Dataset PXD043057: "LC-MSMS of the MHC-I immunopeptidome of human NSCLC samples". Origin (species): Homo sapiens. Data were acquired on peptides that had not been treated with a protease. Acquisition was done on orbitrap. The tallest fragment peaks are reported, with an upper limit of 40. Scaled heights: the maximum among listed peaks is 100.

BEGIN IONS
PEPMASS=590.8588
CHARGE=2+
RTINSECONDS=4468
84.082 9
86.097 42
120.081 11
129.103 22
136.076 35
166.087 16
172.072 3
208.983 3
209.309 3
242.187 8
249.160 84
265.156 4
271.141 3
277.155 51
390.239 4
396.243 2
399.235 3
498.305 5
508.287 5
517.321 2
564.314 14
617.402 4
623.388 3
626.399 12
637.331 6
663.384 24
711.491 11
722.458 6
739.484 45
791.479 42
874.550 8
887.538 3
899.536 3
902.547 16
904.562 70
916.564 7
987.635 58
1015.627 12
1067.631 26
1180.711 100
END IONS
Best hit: LYLKVKGNVF [99%]
Chemical formula: C58H93N13O13
Mass error: +1.2 ppm
Explained intensity: 81%
Protein's organism: Homo sapiens
Measured neutral mass: 1179.703 Da
Assignments:
| m/z | ion |
|---|---|
| 166.087 | y1+ |
| 265.156 | y2+ |
| 564.314 | y5+ |
| 663.384 | y6+ |
| 791.479 | y7+ |
| 396.243 | y7++ |
| 904.562 | y8+ |
| 1067.631 | y9+ |
| 277.155 | b2+ |
| 390.239 | b3+ |
| 617.402 | b5+ |
| 916.564 | b8+ |
| 1015.627 | b9+ |
| 887.538 | y8-NH3+ |
| 899.536 | b8-NH3+ |
| 249.160 | a2+ |
| 987.635 | a9+ |
| 1180.711 | p+ |
| 172.072 | int. GN |
| 242.187 | int. LK |
| 271.141 | int. GNV |
| 399.235 | int. VKGN |
| 84.082 | imm(K-NH3) |
| 86.097 | imm(L/I) |
| 120.081 | imm(F) |
| 136.076 | imm(Y) |